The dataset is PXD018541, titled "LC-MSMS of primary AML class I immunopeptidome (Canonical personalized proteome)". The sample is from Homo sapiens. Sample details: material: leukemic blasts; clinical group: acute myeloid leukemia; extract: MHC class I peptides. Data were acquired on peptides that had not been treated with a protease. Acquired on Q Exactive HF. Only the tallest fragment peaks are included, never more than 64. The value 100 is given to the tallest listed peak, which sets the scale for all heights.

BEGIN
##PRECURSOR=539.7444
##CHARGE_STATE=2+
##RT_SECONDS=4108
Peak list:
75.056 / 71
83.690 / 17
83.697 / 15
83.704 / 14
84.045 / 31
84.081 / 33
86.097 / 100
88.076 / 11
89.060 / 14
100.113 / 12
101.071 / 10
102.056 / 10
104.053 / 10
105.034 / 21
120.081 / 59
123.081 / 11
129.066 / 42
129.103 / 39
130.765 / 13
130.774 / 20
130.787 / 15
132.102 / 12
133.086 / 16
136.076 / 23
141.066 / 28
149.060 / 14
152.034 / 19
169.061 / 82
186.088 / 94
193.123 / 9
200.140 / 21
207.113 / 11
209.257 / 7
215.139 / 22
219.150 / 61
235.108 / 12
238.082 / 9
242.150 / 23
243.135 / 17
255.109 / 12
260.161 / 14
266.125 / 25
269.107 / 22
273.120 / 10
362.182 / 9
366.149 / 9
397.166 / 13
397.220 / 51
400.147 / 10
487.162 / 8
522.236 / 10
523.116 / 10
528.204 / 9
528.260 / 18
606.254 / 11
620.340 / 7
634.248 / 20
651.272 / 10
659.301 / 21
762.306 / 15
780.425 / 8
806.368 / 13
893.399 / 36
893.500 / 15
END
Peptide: GQSFMMHQI
Match probability: 99%
Modified residues: none; Chemical formula: C46H71N13O13S2; Calculated mass: 1077.4736 Da; Explained intensity: 46%; From protein: Pseudouridylate synthase 1 homolog (PUS1, Q9Y606); Location: 286-294; Organism: Homo sapiens; Precursor neutral mass: 1077.474 Da; Order not fixed by the main ion series: G1-Q2
Fragment assignments: 84.045 Q-NH3 immonium | 86.097 L/I immonium | 101.071 Q immonium | 104.053 M immonium | 120.081 F immonium | 132.102 y1 | 169.061 b2-NH3 | 186.088 b2 | 242.150 y2-H2O | 243.135 y2-NH3 | 255.109 b3-H2O | 260.161 y2 | 273.120 b3 | 366.149 int SFM | 397.166 int MHQ | 397.220 y3 | 400.147 int MMH | 528.204 int MMHQ | 528.260 y4 | 659.301 y5 | 806.368 y6 | 893.399 y7